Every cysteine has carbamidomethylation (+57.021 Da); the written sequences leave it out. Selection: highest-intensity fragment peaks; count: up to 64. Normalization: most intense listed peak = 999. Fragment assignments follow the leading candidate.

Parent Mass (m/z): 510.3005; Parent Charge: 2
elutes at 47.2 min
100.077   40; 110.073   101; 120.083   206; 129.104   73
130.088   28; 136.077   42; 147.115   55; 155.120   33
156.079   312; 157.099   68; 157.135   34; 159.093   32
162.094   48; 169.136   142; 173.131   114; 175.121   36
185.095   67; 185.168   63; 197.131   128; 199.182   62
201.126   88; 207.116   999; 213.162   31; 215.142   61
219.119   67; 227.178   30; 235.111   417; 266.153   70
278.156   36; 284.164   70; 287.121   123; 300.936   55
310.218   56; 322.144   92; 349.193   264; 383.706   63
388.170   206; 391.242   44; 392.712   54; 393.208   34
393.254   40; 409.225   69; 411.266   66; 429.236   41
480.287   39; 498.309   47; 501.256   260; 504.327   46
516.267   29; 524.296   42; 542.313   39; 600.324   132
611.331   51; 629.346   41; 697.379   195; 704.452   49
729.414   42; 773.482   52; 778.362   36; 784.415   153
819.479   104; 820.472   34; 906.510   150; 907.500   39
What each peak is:
y1-H2O	129.104
y1-NH3	130.088
y1	147.115
a2	173.131
b2	201.126
y2	278.156
y3	391.242
y4	504.327
b5	516.267
b6	629.346
y6	704.452
y7	819.479
y8	906.510
Best match: LSDTVILMK [good]
Modifications: none
Elemental formula: C45H82N10O14S
Bond coverage: 7 of 8
Taxon: Carnobacterium maltaromaticum
Stretches of unproven order: T4-V5

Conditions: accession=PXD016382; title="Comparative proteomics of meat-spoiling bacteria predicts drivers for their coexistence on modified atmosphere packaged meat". For digestion, trypsin was used. MS/MS on Q Exactive HF-X, fragmentation by HCD.